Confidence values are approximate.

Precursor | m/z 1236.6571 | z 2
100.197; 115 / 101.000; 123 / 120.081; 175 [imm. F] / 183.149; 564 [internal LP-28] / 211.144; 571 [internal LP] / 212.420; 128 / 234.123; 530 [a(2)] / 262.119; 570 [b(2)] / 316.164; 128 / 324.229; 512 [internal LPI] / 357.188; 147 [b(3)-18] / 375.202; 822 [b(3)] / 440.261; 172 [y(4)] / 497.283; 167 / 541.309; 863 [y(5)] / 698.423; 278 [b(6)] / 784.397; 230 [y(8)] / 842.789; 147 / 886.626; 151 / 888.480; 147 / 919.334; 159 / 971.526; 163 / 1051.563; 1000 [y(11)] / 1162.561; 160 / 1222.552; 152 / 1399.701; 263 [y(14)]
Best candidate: NFLPILFNLYGQPVAAGDTPAPR selected as M+1
Reliability: fairly high, 85%
Next best: something unlisted - very low, 15%
Molecular formula: C116H175N29O31
Matched intensity: 79%
From protein: RRP12-like protein (RRP12, Q5JTH9)
Protein's organism: Homo sapiens
Order not fixed by the main ion series: N1-F2, P4-L6, F7-L9, Y10-Q12, P13-A15, A16-D18, P20-R23

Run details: The sample derives from Homo sapiens. The study identifies the protein content of purified human centrosomes. Two independently prepared centrosome fractions were analysed by nanoLC-MS/MS and their protein contents compared. Experimental condition: material: purified centrosomes; extract: centrosome fraction; method: nanoLC-MS/MS, Q Exactive. Enzyme used for proteolysis: trypsin. Fragmentation: HCD.